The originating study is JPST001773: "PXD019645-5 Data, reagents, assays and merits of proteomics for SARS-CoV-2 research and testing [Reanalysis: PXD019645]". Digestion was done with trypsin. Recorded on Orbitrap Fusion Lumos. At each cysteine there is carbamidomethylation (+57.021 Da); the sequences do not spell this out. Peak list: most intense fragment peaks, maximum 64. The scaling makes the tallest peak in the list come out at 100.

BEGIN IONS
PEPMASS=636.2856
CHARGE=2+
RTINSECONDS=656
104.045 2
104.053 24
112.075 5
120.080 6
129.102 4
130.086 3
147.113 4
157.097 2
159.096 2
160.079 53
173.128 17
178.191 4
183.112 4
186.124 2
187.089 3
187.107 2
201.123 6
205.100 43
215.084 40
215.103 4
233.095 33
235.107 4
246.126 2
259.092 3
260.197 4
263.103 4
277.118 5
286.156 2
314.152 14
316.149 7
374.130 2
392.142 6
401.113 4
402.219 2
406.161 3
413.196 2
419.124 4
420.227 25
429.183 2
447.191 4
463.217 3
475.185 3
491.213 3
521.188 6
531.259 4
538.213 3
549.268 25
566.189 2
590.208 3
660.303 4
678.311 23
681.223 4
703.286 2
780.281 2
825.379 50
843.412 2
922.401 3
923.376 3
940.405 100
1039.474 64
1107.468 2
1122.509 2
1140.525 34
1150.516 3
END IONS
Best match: MTVDFEECLK
Conf.: 99%
Modified residues: only the fixed ones | Chemical formula: C54H86N12O19S2 | Calculated monoisotopic mass: 1270.5574 Da | Share of listed intensity explained: 86% | Backbone bonds with an ion: 9 of 9 | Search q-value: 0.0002 | Neutral mass: 1270.557 Da | Residues the ladder does not order: none
Fragment ions:
- y1 +K, 147.113
- y2 +L, 260.197
- y3 +C, 420.227
- y4 +E, 549.268
- y5 +E, 678.311
- y6 +F, 825.379
- y6^2, 413.196
- y7 +D, 940.405
- y8 +V, 1039.474
- y9 +T, 1140.525
- b2 +MT, 233.095
- b4 +VD, 447.191
- y1-H2O, 129.102
- y1-NH3, 130.086
- y3-H2O, 402.219
- y4-H2O, 531.259
- y5-H2O, 660.303
- y7-H2O, 922.401
- y7-NH3, 923.376
- y9-H2O, 1122.509
- b2-H2O, 215.084
- b3-H2O, 314.152
- b4-H2O, 429.183
- a2, 205.100
- int. TV-CO, 173.128
- int. TV-H2O, 183.112
- int. VD-CO, 187.107
- int. TV, 201.123
- int. VD, 215.103
- int. DF-CO, 235.107
- int. EE, 259.092
- int. DF, 263.103
- int. FE, 277.118
- int. TVD, 316.149
- int. DFE, 392.142
- int. EEC-H2O, 401.113
- int. FEE, 406.161
- int. EEC, 419.124
- int. TVDF, 463.217
- int. VDFE, 491.213
- int. DFEE, 521.188
- int. FEEC, 566.189
- imm(M), 104.053
- imm(F), 120.080